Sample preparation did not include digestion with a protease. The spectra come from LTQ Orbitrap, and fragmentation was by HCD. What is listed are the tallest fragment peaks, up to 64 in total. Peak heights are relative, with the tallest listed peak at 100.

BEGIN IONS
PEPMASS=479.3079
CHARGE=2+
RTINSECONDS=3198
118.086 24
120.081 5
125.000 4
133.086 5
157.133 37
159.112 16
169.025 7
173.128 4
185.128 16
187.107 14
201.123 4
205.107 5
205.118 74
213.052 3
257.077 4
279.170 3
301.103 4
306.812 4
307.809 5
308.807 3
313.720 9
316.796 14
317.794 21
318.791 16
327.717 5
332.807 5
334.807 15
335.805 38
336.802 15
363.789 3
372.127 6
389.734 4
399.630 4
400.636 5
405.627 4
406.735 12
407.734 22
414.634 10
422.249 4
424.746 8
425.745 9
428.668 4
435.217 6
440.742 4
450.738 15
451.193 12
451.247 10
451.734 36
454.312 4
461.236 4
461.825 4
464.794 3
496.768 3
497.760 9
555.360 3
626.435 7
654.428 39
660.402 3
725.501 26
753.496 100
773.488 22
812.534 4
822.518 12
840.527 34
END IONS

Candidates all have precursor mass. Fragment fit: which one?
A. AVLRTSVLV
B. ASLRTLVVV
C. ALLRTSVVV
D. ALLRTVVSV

D

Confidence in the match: confident, 99%
Fragment assignments: y1 at 118.086, y2 at 205.118, y6 at 660.402, y7 at 773.488, b2 at 185.128, b4 at 454.312, b5 at 555.360, b6 at 654.428, b6++ at 327.717, b7 at 753.496, b8 at 840.527, y2-H2O at 187.107, b8-H2O at 822.518, a2 at 157.133, a6 at 626.435, a7 at 725.501, a8 at 812.534, internal TV-CO at 173.128, internal TV at 201.123